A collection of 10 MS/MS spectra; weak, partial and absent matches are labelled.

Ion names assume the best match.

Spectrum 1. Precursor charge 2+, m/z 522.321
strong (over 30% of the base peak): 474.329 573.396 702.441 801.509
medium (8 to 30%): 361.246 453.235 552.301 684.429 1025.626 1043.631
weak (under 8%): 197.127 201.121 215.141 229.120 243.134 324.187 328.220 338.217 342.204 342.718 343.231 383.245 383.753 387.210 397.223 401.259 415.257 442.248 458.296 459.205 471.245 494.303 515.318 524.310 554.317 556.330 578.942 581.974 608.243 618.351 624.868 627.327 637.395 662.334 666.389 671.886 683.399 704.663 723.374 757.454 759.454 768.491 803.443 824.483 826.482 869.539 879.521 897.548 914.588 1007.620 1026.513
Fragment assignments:
361.246,y2 +K[+86.0368]K
474.329,y3 +I
573.396,y4 +V
702.441,y5 +E
801.509,y6 +V
401.259,y6 2+
914.588,y7 +L
243.134,b2 +EL
342.204,b3 +V
471.245,b4 +E
683.399,b6 +VI
684.429,y5-H2O
342.718,y5-H2O 2+
453.235,b4-H2O
552.301,b5-H2O
879.521,b7-H2O
215.141,a2
1043.631,parent
229.120,internal-VE
Possible identities: {"ELVEVIK[+86.0368]K": "good"}
PTMs: hydroxyisobutyrylation on K7
Calculated mass: 1042.6274 Da
Protein match: Inositol 1,4,5-trisphosphate-gated calcium channel ITPR1 (Itpr1, P11881)

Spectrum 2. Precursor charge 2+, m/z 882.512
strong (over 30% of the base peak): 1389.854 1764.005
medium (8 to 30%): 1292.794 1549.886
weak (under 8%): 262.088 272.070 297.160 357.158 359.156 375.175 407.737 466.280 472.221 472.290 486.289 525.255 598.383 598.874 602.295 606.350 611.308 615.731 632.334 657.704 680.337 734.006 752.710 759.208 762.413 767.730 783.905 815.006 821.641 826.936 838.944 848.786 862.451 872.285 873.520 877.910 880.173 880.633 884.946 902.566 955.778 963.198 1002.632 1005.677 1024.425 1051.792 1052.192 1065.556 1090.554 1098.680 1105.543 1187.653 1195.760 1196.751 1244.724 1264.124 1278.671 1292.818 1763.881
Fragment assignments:
902.566,y7
1098.680,y9 +PV
1195.760,y10 +P
598.383,y10 2+
1292.794,y11 +P
1389.854,y12 +P
1549.886,y13 +C[+57.0215]
375.175,b3 +ITC[+57.0215]
472.221,b4 +P
862.451,b8
357.158,b3-H2O
873.520,parent-H2O 2+
1764.005,parent
262.088,internal-TC[+57.0215]
Possible identities: {"ITC[+57.0215]PPPPVPK[+86.0368]FALLK": "speculative", "ITC[+57.0215]PPPPVPKFALLK[+86.0368]": "speculative"}

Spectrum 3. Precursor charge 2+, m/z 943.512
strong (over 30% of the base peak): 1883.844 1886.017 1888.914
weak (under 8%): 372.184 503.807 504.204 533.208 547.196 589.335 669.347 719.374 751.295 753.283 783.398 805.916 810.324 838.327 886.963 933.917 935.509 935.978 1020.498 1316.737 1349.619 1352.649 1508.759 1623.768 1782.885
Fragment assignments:
1316.737,y11
886.963,y15 2+
669.347,b6
1886.017,parent
Possible identities: {"LPEETVAQQKTLVSEK[+86.0368]": "speculative"}

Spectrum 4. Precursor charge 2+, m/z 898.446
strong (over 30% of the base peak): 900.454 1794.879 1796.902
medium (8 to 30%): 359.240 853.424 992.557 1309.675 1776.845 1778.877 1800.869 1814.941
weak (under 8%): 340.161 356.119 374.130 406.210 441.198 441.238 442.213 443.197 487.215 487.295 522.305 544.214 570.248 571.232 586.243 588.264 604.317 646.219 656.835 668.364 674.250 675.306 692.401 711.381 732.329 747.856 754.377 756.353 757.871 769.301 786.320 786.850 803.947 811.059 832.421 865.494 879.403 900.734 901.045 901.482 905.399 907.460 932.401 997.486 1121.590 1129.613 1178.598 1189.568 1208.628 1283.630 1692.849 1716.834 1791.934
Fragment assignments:
359.240,y3 +AIR
522.305,y4 +Y
992.557,y7 +QQK[+86.0368]
1121.590,y8 +E
1208.628,y9 +S
1309.675,y10 +T
374.130,b4
487.215,b5 +L
588.264,b6 +T
932.401,b9 +SEQ
832.421,y14-NH3 2+
356.119,b4-H2O
570.248,b6-H2O
571.232,b6-NH3
786.320,b8-H2O
Possible identities: {"DGNSLTSEQQK[+86.0368]YAIR": "tentative"}

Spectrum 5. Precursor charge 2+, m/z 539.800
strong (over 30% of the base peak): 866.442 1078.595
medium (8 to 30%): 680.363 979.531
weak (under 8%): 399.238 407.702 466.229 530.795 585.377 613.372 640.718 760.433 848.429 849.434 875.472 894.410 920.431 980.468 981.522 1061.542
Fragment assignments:
466.229,y4
680.363,y5 +K[+86.0368]
866.442,y6 +W
979.531,y7 +L
399.238,b3 +VLW
613.372,b4 +K[+86.0368]
760.433,b5 +F
875.472,b6 +D
848.429,y6-H2O
585.377,a4
530.795,parent-H2O 2+
1078.595,parent
Possible identities: {"VLWK[+86.0368]FDGK": "good"}
PTMs: hydroxyisobutyrylation on K4
Calculated mass: 1077.5859 Da

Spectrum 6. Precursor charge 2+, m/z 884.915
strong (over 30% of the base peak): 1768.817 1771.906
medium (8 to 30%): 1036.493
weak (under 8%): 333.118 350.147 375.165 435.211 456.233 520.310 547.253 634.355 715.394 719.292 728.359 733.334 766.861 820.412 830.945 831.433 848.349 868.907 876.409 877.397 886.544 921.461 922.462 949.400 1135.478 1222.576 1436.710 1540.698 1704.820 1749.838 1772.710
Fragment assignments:
520.310,y4
634.355,y5 +N
820.412,y7 +GE
921.461,y8 +T
1036.493,y9 +D
1222.576,y10 +W
1436.710,y11 +K[+86.0368]
333.118,b3 +M[+15.9949]NA
547.253,b4 +K[+86.0368]
733.334,b5 +W
848.349,b6 +D
949.400,b7 +T
1135.478,b9 +GE
876.409,parent-NH3 2+
1768.817,parent
Possible identities: {"M[+15.9949]NAK[+86.0368]WDTGENPIYK": "good"}
PTMs: oxidation on M1 and hydroxyisobutyrylation on K4
Calculated mass: 1767.8138 Da
Protein match: Integrin beta-1 (Itgb1, P09055)

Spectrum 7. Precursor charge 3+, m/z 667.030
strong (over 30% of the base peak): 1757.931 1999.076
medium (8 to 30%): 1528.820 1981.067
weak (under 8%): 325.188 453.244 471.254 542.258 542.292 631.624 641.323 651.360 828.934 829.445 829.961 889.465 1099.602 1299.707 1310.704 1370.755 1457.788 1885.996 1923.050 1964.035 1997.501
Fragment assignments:
889.465,y6
1099.602,y8 +PI
1299.707,y10 +TV
1370.755,y11 +A
1457.788,y12 +S
1528.820,y13 +A
1757.931,y15 +TQ
1885.996,y16 +Q
471.254,b4
542.292,b5 +A
325.188,b3-H2O
453.244,b4-H2O
1999.076,parent
Possible identities: {"LQTQASATVPIPK[+86.0368]EHHR": "fair"}

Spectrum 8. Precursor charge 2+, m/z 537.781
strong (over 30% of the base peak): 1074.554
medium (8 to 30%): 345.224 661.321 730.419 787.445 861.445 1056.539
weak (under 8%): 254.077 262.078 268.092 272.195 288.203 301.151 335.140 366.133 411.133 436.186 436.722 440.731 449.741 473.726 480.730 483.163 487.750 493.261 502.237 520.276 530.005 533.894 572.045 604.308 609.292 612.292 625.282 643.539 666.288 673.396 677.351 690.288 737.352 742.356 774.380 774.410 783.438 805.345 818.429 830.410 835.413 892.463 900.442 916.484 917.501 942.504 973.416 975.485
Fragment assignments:
288.203,y2 +IR
345.224,y3 +G
673.396,y6 +GGK[+86.0368]
730.419,y7 +G
787.445,y8 +G
916.484,y9 +E
900.442,b10
449.741,y9-H2O 2+
493.261,y10-H2O 2+
1074.554,parent
Possible identities: {"ASEGGGGK[+86.0368]GIR": "good"}
PTMs: hydroxyisobutyrylation on K8
Calculated mass: 1073.5465 Da
Apparently also in the isolation window: VNSLGETAQR [z=2] - b3 301.151, y5 604.308, y7 774.410, y8 861.445, y9 975.485

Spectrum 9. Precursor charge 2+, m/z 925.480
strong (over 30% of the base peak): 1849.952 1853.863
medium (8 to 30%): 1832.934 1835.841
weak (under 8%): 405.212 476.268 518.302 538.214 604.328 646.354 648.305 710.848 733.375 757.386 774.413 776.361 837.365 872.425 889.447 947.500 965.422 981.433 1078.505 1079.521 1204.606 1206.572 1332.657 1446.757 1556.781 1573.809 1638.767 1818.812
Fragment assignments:
476.268,y4
604.328,y5 +Q
733.375,y6 +E
947.500,y7 +K[+86.0368]
1204.606,y9 +QE
1332.657,y10 +Q
1573.809,y12 +QL
405.212,b3 +YLQ
518.302,b4 +L
646.354,b5 +Q
774.413,b6 +Q
1556.781,y12-NH3
757.386,b6-NH3
1849.952,parent
Possible identities: {"YLQLQQEK[+86.0368]EQELSK": "tentative"}

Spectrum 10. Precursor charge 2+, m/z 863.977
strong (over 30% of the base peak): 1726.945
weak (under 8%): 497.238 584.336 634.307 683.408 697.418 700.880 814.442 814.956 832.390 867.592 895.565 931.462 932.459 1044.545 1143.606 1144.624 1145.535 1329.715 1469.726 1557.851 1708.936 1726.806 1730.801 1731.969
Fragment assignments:
832.390,y7
931.462,y8 +V
1044.545,y9 +L
1143.606,y10 +V
1329.715,y11 +K[+58.0055]
700.880,y12 2+ +A
814.442,y15 2+ +AGV
584.336,b6
683.408,b7 +V
895.565,b9 +LV
1726.945,parent
932.459,y8 iso1
Possible identities: {"VAGVAK[+58.0055]VLVAQHDAYK": "tentative"}

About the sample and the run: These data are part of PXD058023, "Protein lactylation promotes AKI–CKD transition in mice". The material is from Mus musculus. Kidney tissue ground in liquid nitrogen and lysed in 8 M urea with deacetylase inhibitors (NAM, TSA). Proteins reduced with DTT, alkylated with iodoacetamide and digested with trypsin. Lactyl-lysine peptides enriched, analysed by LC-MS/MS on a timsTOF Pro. Enzymatic digestion was performed using trypsin. Spectra were acquired on timsTOF Pro. Multiply charged fragments may be listed at their singly charged m/z, since the data were charge-deconvoluted.